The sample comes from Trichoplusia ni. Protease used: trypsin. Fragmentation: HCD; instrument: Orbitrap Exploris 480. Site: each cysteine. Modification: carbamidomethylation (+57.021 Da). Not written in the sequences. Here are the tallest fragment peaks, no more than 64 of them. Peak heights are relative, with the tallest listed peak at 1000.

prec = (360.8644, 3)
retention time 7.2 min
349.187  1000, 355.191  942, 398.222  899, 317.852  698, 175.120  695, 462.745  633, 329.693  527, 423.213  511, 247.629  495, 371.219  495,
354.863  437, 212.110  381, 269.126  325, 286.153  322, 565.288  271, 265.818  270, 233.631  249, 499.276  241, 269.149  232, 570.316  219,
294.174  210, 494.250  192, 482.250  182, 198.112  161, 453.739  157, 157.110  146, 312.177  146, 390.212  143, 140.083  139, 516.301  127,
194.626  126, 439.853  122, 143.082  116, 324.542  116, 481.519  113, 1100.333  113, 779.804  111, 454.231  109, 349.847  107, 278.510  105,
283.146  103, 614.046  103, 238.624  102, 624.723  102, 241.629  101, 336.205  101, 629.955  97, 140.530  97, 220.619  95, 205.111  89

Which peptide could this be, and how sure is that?
ERHAAQGRR
Confidence: 0.90
Runners-up: REHAAQGRR - 0.05
Two adjacent residues could be the other way round.

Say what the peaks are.
143.082 = internal-AA, 157.110 = y1-H2O, 175.120 = y1, 194.626 = y3(2+), 212.110 = b3(2+), 238.624 = b4-H2O(2+), 247.629 = b4(2+), 265.818 = y7(3+), 269.126 = b2-NH3, 283.146 = b5(2+), 286.153 = b2, 294.174 = y5(2+), 317.852 = y8(3+), 329.693 = y6(2+), 354.863 = precursor-H2O(3+), 355.191 = precursor-NH3(3+), 371.219 = y3-NH3, 398.222 = y7(2+), 423.213 = b3, 453.739 = b8(2+), 494.250 = b4, 499.276 = y4-NH3, 516.301 = y4, 565.288 = b5, 570.316 = y5-NH3